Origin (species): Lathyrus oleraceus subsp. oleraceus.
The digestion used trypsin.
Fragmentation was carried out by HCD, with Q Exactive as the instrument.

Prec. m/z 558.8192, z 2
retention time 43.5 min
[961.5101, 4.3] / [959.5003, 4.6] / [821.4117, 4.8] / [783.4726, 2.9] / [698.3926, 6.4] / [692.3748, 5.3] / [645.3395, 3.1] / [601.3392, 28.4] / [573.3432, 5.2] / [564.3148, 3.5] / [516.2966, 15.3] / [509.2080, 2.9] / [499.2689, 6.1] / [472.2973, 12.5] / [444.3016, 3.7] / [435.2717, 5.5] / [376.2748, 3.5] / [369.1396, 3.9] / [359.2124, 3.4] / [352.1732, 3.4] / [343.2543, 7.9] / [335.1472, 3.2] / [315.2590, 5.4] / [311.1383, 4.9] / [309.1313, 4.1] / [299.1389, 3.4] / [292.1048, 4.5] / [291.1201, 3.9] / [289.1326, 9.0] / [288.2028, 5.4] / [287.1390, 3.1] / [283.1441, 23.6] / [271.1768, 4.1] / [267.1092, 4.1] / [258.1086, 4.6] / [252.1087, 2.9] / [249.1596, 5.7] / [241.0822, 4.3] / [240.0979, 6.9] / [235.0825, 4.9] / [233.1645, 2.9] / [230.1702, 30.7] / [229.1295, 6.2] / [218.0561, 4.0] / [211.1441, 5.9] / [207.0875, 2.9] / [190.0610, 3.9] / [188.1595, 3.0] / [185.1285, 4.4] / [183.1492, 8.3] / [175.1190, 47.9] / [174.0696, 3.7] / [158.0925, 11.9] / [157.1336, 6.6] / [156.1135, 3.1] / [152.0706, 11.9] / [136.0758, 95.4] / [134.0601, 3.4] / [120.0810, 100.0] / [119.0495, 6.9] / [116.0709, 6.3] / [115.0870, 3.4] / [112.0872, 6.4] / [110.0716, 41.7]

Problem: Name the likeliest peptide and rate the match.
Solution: (+229.16)-IEEPIMR
Chance of being right: 90%

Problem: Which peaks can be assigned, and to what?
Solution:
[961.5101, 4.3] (none) / [959.5003, 4.6] (none) / [821.4117, 4.8] (none) / [783.4726, 2.9] (none) / [698.3926, 6.4] (b4) / [692.3748, 5.3] (none) / [645.3395, 3.1] (y5) / [601.3392, 28.4] (b3) / [573.3432, 5.2] (a3) / [564.3148, 3.5] (none) / [516.2966, 15.3] (y4) / [509.2080, 2.9] (none) / [499.2689, 6.1] (y4-NH3) / [472.2973, 12.5] (b2) / [444.3016, 3.7] (a2) / [435.2717, 5.5] (none) / [376.2748, 3.5] (none) / [369.1396, 3.9] (none) / [359.2124, 3.4] (none) / [352.1732, 3.4] (none) / [343.2543, 7.9] (b1) / [335.1472, 3.2] (none) / [315.2590, 5.4] (a1) / [311.1383, 4.9] (none) / [309.1313, 4.1] (none) / [299.1389, 3.4] (none) / [292.1048, 4.5] (none) / [291.1201, 3.9] (none) / [289.1326, 9.0] (y2-NH3) / [288.2028, 5.4] (none) / [287.1390, 3.1] (none) / [283.1441, 23.6] (none) / [271.1768, 4.1] (none) / [267.1092, 4.1] (none) / [258.1086, 4.6] (none) / [252.1087, 2.9] (none) / [249.1596, 5.7] (none) / [241.0822, 4.3] (none) / [240.0979, 6.9] (none) / [235.0825, 4.9] (none) / [233.1645, 2.9] (none) / [230.1702, 30.7] (tag ion) / [229.1295, 6.2] (none) / [218.0561, 4.0] (none) / [211.1441, 5.9] (none) / [207.0875, 2.9] (none) / [190.0610, 3.9] (none) / [188.1595, 3.0] (none) / [185.1285, 4.4] (none) / [183.1492, 8.3] (none) / [175.1190, 47.9] (y1) / [174.0696, 3.7] (none) / [158.0925, 11.9] (y1-NH3) / [157.1336, 6.6] (none) / [156.1135, 3.1] (none) / [152.0706, 11.9] (none) / [136.0758, 95.4] (none) / [134.0601, 3.4] (none) / [120.0810, 100.0] (none) / [119.0495, 6.9] (none) / [116.0709, 6.3] (none) / [115.0870, 3.4] (none) / [112.0872, 6.4] (imm R-NH3) / [110.0716, 41.7] (none)

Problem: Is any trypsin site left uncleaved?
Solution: Zero.

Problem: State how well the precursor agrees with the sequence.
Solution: That is an error of +2.4 ppm, since the calculated m/z is 558.8179.

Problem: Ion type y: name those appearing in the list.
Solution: y1, y4 and y5.

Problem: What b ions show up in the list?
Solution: b1, b2, b3 and b4.